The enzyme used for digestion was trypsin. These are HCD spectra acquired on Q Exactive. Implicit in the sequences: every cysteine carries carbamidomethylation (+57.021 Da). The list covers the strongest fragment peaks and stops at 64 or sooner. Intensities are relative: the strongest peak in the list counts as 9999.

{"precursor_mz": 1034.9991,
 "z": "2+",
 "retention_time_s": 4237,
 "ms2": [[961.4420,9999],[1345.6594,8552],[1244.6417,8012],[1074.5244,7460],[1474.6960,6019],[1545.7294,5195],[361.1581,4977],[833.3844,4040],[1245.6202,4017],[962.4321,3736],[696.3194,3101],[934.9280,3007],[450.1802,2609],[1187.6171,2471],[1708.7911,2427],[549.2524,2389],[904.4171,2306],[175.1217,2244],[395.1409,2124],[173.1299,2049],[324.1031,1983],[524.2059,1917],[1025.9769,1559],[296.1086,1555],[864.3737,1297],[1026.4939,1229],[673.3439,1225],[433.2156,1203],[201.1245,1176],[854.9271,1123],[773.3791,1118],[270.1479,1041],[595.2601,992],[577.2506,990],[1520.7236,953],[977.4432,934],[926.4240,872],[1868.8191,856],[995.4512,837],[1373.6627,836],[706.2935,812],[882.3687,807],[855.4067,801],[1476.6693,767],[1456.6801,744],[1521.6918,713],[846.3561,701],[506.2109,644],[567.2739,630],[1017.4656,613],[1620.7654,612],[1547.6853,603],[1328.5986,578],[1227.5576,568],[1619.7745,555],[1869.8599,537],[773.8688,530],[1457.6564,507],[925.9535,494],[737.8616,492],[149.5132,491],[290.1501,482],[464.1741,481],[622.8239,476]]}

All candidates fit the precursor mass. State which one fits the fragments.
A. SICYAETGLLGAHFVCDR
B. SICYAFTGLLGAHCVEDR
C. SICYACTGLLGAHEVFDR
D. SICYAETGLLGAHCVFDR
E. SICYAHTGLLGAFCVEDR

Pick A, SICYAETGLLGAHFVCDR. The counts of b and y ions that match are 29 for A, 12 for B, 12 for C, 25 for D and 12 for E.

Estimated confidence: high
Fragment matches: 175.1217 -> y1 +R; 290.1501 -> y2 +D; 450.1802 -> y3 +C; 549.2524 -> y4 +V; 696.3194 -> y5 +F; 833.3844 -> y6 +H; 904.4171 -> y7 +A; 961.4420 -> y8 +G; 1074.5244 -> y9 +L; 1187.6171 -> y10 +L; 1244.6417 -> y11 +G; 622.8239 -> y11 2+; 1345.6594 -> y12 +T; 673.3439 -> y12 2+; 1474.6960 -> y13 +E; 737.8616 -> y13 2+; 1545.7294 -> y14 +A; 773.3791 -> y14 2+; 1708.7911 -> y15 +Y; 854.9271 -> y15 2+; 1868.8191 -> y16 +C; 934.9280 -> y16 2+; 201.1245 -> b2 +SI; 361.1581 -> b3 +C; 595.2601 -> b5 +YA; 882.3687 -> b8 +ETG; 995.4512 -> b9 +L; 1373.6627 -> b13; 1520.7236 -> b14 +F; 1619.7745 -> b15 +V; 1456.6801 -> y13-H2O; 1457.6564 -> y13-NH3; 926.4240 -> y16-NH3 2+; 506.2109 -> b4-H2O; 577.2506 -> b5-H2O; 706.2935 -> b6-H2O; 864.3737 -> b8-H2O; 977.4432 -> b9-H2O; 173.1299 -> a2; 1025.9769 -> parent-H2O 2+; 1026.4939 -> parent-NH3 2+; 296.1086 -> int. CY-CO; 324.1031 -> int. CY; 395.1409 -> int. CYA; 1620.7654 -> b15 13C